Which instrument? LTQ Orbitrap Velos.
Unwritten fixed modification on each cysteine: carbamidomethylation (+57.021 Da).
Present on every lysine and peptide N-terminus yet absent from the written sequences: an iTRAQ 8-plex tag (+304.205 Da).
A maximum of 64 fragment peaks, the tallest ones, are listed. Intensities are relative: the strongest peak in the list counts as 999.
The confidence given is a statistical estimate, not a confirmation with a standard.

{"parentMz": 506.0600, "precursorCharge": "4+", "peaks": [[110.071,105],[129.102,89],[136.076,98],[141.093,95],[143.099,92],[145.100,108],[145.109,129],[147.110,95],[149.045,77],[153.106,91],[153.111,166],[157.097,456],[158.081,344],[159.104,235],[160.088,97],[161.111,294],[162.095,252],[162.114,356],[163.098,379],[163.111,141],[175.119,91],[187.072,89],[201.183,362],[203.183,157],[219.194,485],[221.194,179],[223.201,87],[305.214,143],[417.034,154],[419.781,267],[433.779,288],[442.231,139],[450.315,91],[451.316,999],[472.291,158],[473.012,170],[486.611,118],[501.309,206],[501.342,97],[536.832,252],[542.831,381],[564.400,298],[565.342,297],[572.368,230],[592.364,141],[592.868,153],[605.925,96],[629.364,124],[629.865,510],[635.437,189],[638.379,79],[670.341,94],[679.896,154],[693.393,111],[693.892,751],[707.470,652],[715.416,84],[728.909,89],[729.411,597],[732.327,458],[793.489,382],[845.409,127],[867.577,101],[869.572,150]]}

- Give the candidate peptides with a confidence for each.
  TKYAGEQAIK
Probability: 0.99
Not ruled out: none found

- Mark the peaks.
  - immonium Y, 136.08
- intact tag, 305.21
- b2++, 419.78
- internal EQAI, 442.23
- y1, 451.32
- b3++, 501.31
- b4++, 536.83
- y2, 564.40
- b5++, 565.34
- b6++, 629.87
- y3, 635.44
- b7++, 693.89
- b8++, 729.41

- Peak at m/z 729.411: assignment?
  mz=729.411; ion=b8++; description=the first 8 residues (TKYAGEQA), charge 2+

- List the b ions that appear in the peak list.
  b2, b3, b4, b5, b6, b7 and b8.

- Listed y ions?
  y1, y2 and y3.